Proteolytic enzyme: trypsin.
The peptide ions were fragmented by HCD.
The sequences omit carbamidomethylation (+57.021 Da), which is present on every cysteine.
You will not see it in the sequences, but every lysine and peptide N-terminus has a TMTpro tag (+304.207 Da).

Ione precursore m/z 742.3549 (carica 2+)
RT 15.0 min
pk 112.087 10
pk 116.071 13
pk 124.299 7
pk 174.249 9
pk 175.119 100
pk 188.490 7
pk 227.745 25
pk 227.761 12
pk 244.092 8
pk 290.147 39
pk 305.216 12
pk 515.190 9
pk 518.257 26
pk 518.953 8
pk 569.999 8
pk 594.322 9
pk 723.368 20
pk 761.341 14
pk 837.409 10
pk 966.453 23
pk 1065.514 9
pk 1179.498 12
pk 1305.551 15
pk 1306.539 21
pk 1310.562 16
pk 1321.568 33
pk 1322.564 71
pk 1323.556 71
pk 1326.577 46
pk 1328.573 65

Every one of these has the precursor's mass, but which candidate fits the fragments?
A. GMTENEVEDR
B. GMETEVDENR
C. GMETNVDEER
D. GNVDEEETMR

(A)
Ion matches (b and y): 9 for A, 3 for B, 4 for C and 1 for D.

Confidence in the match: 99%
Fragment annotation: imm(R-NH3) (112.087) | y1 (175.119) | y2 (290.147) | cleaved tag (305.216) | y4 (518.257) | b3 (594.322) | b4 (723.368) | y6 (761.341) | b5 (837.409) | b6 (966.453) | b7 (1065.514)